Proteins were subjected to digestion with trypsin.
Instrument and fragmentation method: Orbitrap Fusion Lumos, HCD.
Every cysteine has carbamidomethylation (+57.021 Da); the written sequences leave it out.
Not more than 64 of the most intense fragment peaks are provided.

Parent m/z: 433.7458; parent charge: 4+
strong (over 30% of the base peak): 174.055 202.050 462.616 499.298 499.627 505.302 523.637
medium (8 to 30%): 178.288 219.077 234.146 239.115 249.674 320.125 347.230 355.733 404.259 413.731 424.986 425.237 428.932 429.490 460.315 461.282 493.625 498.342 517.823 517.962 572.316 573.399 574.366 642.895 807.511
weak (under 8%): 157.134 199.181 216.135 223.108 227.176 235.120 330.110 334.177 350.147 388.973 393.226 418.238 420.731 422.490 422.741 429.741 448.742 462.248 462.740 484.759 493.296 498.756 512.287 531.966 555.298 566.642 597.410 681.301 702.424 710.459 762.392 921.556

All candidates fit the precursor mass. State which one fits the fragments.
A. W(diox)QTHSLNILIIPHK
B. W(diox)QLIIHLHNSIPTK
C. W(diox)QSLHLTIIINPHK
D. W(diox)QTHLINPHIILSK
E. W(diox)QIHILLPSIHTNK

D, i.e. W(diox)QTHLINPHIILSK.

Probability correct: 0.90
Labelled peaks: y2-H2O at 216.135; y2 at 234.146; b2-NH3 at 330.110; y3 at 347.230; y6++ at 355.733; y7++ at 404.259; y11+++ at 428.932; parent-NH3++++ at 429.490; parent-NH3++++ isotope at 429.741; y4 at 460.315; y8++ at 461.282; int. INPH at 462.248; y12+++ at 462.616; y13+++ at 505.302; y9++ at 517.823; y5 at 573.399; y10++ at 574.366; y11++ at 642.895; b5-NH3 at 681.301; y6 at 710.459; y7 at 807.511; y8 at 921.556